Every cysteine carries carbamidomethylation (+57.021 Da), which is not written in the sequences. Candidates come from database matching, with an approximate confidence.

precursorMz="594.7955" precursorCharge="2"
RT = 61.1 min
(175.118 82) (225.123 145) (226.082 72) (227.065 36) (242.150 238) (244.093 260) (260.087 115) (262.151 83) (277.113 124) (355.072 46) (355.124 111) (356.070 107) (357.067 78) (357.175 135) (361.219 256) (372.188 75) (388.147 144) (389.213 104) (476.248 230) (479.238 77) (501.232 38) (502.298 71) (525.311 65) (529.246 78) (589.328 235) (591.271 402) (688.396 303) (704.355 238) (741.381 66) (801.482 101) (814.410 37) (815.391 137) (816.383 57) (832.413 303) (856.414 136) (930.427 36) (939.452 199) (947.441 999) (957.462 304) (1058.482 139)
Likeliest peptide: LQDQIDDVSR - very likely; else LQDQLDDVSR - long shot
Leucine and isoleucine cannot be told apart here.
Modified residues: none
Molecular formula: C48H81N15O20
Calculated monoisotopic mass: 1187.5782 Da
Precursor error: -1.5 ppm
Share of listed intensity explained: 58%
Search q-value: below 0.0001
Measured neutral mass: 1187.576 Da
Explained peaks (first sequence): y1 (175.118); b2-NH3 (225.123); b2 (242.150); internal QD (244.093); y2 (262.151); b3 (357.175); y3 (361.219); y4 (476.248); y9-H2O(2+) (529.246); y5 (591.271); y6 (704.355); y7-H2O (814.410); y7-NH3 (815.391); y7 (832.413); y8 (947.441); y9-NH3 (1058.482)

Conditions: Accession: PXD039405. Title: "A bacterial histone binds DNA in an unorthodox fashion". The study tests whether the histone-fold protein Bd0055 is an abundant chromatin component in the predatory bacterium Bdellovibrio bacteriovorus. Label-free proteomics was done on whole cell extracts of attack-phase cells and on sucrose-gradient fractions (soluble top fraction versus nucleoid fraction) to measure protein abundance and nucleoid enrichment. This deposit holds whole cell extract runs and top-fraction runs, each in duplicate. Digestion enzyme: trypsin. Dissociation method: HCD.